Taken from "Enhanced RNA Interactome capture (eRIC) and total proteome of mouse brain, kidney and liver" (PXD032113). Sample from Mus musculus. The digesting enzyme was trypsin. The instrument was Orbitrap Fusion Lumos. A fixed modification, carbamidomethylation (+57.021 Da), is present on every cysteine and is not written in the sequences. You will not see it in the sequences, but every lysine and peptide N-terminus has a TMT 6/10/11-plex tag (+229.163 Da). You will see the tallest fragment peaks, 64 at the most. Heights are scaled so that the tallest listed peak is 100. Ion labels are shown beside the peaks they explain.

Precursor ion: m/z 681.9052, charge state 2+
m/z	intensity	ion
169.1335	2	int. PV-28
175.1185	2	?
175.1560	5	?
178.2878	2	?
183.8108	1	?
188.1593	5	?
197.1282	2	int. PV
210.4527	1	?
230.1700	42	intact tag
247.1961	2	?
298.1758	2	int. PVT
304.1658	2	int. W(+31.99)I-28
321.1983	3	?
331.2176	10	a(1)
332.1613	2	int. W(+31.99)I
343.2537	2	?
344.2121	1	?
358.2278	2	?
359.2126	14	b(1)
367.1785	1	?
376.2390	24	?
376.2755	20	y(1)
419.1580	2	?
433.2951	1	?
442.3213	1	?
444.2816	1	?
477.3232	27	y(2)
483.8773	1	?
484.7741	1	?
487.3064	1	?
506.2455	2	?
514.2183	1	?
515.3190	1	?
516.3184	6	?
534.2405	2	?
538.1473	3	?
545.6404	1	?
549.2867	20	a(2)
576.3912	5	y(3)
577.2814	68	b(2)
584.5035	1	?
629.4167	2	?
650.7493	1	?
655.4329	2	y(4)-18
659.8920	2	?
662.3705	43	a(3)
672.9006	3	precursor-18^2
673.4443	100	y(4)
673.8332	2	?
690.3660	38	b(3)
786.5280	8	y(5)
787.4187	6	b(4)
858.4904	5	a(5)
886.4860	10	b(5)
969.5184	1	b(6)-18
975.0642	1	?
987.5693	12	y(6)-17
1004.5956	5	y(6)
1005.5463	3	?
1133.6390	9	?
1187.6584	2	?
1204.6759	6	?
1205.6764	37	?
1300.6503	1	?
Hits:
#1 EW(+31.99)IPVTK, good, 90%
Modifications: dioxidation on W2
Mass error: -0.1 ppm
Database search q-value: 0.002
From protein: Small ribosomal subunit protein uS5 (Rps2, P25444)
Observed mass: 1361.796 Da
Residues whose order the peaks leave open: none